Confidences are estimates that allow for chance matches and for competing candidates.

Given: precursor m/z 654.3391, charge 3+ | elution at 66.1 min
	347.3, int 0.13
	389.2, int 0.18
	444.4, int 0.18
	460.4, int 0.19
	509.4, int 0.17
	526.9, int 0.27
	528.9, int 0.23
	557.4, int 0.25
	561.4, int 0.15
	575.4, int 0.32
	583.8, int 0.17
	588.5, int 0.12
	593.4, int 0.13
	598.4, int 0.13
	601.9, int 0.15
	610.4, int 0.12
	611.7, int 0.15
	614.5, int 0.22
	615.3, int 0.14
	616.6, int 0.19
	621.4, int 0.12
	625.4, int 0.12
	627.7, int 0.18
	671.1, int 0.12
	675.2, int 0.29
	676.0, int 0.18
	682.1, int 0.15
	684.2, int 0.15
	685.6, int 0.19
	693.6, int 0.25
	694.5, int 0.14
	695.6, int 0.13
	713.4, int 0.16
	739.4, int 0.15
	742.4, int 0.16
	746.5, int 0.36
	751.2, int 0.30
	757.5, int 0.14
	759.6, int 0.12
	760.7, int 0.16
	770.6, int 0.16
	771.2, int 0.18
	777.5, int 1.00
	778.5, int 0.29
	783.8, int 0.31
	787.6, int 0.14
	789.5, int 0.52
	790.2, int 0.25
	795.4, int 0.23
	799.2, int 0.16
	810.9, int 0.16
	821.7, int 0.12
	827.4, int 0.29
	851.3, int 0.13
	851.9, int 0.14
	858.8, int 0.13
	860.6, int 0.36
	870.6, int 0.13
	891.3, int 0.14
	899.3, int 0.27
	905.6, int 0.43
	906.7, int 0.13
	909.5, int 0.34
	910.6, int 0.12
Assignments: y7 (777.5), y8 (905.6), y15 2+ (860.6), b8 (909.5), b5 (575.4), y7 isotope (778.5), y9 2+ (526.9), b5-H2O (557.4), b7 (795.4), b9 2+ (528.9), y4 (460.4), b3 (389.2), y10 2+ or b10-H2O 2+ (583.8), y5 (561.4), y3 (347.3), y8 isotope (906.7), b8 isotope (910.6)
Top hit: IQFSVGYNFQESTLTVK
Certainty: 99%
Elemental formula: C90H137N21O28 | Share of listed intensity explained: 36% | Bonds covered: 10 of 16 | Neutral mass: 1959.995 Da

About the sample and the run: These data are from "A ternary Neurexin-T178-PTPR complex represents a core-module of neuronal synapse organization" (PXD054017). The study covers Mus musculus and Rattus norvegicus. Conditions of this sample: material: brain membrane fraction; treatment: affinity purification with anti-XKR6; method: Orbitrap Elite, CID top10. Cleavage enzyme: trypsin. Fragmentation used: CID. Expect fragment mass errors of up to 0.5 m/z.